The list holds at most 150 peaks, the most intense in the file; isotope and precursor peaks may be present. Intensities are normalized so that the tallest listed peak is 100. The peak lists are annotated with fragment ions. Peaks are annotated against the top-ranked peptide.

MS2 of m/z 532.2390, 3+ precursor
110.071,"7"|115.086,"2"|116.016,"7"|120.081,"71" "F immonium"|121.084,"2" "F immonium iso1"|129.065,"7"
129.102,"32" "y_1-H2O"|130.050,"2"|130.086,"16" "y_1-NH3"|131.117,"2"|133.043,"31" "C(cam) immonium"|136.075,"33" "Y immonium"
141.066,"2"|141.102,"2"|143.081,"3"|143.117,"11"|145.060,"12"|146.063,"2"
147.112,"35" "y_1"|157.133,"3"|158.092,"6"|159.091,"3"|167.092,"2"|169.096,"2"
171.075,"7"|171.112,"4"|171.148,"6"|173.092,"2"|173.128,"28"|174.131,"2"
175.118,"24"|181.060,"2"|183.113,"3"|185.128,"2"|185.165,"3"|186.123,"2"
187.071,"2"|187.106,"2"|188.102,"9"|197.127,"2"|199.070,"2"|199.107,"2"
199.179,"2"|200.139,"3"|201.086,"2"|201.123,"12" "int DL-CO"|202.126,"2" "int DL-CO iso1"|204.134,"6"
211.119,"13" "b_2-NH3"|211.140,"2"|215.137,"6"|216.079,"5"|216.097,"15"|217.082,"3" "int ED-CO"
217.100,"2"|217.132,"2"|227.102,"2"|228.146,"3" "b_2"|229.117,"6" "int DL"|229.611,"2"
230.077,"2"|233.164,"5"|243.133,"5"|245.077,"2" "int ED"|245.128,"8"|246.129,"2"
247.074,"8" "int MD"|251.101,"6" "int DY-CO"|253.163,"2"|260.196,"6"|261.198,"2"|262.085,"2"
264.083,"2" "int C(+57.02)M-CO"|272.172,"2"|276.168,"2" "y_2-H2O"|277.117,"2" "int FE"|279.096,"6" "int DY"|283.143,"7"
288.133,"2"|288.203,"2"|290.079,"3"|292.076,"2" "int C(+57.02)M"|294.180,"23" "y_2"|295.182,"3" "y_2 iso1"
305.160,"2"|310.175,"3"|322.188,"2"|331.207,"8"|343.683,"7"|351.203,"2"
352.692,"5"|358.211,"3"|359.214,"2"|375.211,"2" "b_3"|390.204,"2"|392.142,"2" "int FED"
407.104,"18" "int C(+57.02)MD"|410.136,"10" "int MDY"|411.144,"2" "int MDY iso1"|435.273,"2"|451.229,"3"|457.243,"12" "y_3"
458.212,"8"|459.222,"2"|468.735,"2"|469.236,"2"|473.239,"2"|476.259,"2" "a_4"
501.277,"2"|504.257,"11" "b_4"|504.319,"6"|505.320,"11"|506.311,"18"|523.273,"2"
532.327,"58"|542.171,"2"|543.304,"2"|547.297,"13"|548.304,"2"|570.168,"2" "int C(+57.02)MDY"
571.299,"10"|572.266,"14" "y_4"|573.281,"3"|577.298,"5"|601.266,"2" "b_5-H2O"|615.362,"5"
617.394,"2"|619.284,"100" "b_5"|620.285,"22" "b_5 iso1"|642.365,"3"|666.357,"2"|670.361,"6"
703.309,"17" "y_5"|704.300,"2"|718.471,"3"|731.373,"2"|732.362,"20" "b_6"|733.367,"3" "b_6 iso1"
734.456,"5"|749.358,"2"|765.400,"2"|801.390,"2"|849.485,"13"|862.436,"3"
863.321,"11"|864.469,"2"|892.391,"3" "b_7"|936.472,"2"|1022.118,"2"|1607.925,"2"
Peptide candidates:
- ARFEDLC(+57.02)MDYFK 0.99
Modified residues: carbamidomethylation on C7
Molecular formula: C71H103N17O21S2
Calculated mass: 1593.6956 Da
Precursor error: -0.3 ppm
Bond coverage: 10 of 11
Protein match: Protein heat shock protein Hsp70 (HSP70A, B7FQ84)
Precursor neutral mass: 1593.695 Da

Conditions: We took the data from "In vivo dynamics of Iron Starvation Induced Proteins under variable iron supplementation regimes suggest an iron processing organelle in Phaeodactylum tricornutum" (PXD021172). Species of origin: Phaeodactylum tricornutum. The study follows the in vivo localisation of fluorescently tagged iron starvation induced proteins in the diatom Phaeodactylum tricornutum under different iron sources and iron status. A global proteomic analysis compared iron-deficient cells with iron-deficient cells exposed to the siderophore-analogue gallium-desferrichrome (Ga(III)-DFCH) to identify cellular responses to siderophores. The sample: material: cells. Proteins were proteolysed with trypsin. Run on Q Exactive Plus.